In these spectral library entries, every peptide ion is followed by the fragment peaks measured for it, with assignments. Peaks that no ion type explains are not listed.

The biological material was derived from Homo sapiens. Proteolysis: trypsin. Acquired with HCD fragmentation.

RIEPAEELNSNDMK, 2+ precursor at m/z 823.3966
129.103  36 y1-H2O
130.087  26 y1-NH3
147.113  45 y1
202.083  5 NS internal
230.077  4 ND internal
260.143  8 y2-H2O
270.193  6 b2
278.154  100 y2
317.111  9 SND internal
371.241  6 a3
382.211  4 b3-NH3
393.182  18 y3
399.236  57 b3
431.154  6 NSND internal
490.198  5 y4-NH3
507.225  9 y4
567.329  10 b5
570.293  5 b10++
594.256  18 y5
676.314  7 b12-NH3++
684.823  7 b12++
691.272  5 y6-NH3
696.367  25 b6
708.297  13 y6
797.412  5 a7
814.392  11 prec-H2O++
814.889  47 prec-NH3++
821.388  12 y7
825.411  43 b7
910.503  10 a8
938.497  33 b8
950.434  7 y8
1052.538  30 b9
1139.569  12 b10
1225.626  4 a11
1247.561  19 y11
1253.613  14 b11
1351.619  15 b12-NH3
1368.643  92 b12
1499.689  21 b13
Confidence: 99%

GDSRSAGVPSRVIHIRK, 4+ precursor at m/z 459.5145
110.072  9 imm. H
129.103  12 y1-H2O
130.086  4 y1-NH3
145.061  1 a2
147.113  7 y1
159.077  2 SA internal
185.056  2 DS-H2O internal
185.165  2 VI-CO internal
197.129  4 VP internal
203.067  2 DS internal
213.160  2 VI internal
277.181  2 y4++
316.143  2 b7++
369.237  32 y9+++
416.297  3 y3
416.503  4 y15++++
416.753  3 y15++++ isotope
504.826  5 y8++
544.345  3 y9-H2O++
544.841  7 y9-NH3++
553.352  100 y4
555.000  9 y15+++
574.258  4 b6
593.343  1 y16+++
593.676  2 y16+++ isotope
613.265  2 b7-H2O
631.281  39 b7
631.393  5 y11++
641.852  2 b13++
702.351  5 a8
730.349  6 b8
Confidence: 99%

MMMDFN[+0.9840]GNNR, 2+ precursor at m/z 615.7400
120.081  43 imm. F
175.119  4 y1
235.093  100 a2
247.075  7 MD internal
263.088  66 b2
378.114  7 MMD internal
460.227  84 y4
558.227  9 y5-NH3
575.254  68 y5
722.320  94 y6
837.348  70 y7
968.386  91 y8
1099.436  17 y9
Confidence: 99%